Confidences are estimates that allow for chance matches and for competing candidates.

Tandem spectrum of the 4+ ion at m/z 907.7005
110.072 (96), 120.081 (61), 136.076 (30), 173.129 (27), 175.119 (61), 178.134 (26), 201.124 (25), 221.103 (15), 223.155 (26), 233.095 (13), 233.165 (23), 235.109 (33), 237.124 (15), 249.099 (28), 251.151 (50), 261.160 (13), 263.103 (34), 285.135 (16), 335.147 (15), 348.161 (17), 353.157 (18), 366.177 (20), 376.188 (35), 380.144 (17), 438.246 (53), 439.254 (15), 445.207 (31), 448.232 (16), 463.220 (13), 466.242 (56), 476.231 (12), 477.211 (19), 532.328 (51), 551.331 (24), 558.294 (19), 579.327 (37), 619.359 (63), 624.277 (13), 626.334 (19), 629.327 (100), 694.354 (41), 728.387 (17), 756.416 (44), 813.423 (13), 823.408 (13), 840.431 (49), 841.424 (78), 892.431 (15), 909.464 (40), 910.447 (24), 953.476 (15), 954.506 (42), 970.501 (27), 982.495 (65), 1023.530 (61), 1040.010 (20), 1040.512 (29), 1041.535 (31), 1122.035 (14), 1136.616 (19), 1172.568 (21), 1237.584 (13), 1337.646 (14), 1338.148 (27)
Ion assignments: 110.072 -> H immonium; 841.424 -> b7; 982.495 -> y17++; 619.359 -> y5; 1023.530 -> b9-H2O; 175.119 -> y1; 120.081 -> F immonium; 466.242 -> b4; 438.246 -> a4; 532.328 -> y4; 251.151 -> internal HL; 840.431 -> y15++; 756.416 -> y6; 954.506 -> b8; 694.354 -> b6; 579.327 -> b5; 376.188 -> internal LDF; 263.103 -> internal DF; 235.109 -> internal DF-CO; 1041.535 -> b9; 136.076 -> Y immonium; 1040.512 -> y18++ M+1; 1338.148 -> y23++ M+1; 173.129 -> a2; 223.155 -> internal HL-CO; 201.124 -> b2; 551.331 -> a5; 233.165 -> internal FI-CO; 366.177 -> internal HLD; 1040.010 -> y18++; 1136.616 -> b10-H2O; 353.157 -> internal SQH; 380.144 -> internal TYD; 285.135 -> internal FH; 448.232 -> b4-H2O; 335.147 -> internal SQH-H2O; 1337.646 -> y23++; 1237.584 -> y21++; 463.220 -> internal DFIS; 813.423 -> a7; 233.095 -> internal MT; 823.408 -> b7-H2O; 261.160 -> internal FI
Match: ISQHLDFISIMTYDFHGAWRGTTGHHSPLFR
Confidence: confident
Modifications: none; Elemental formula: C166H239N47O44S; Calculated mass: 3626.7630 Da; Precursor error: +2.7 ppm; Explained intensity: 75%; Bonds covered: 15 of 30; Species: Homo sapiens; Stretches of unproven order: I1-S2, Q3-H4, M11-Y13, F15-H16, G17-H25, P28-F30

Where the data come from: The sample was sourced from Homo sapiens. The enzyme used for digestion was trypsin. Fragmentation | HCD.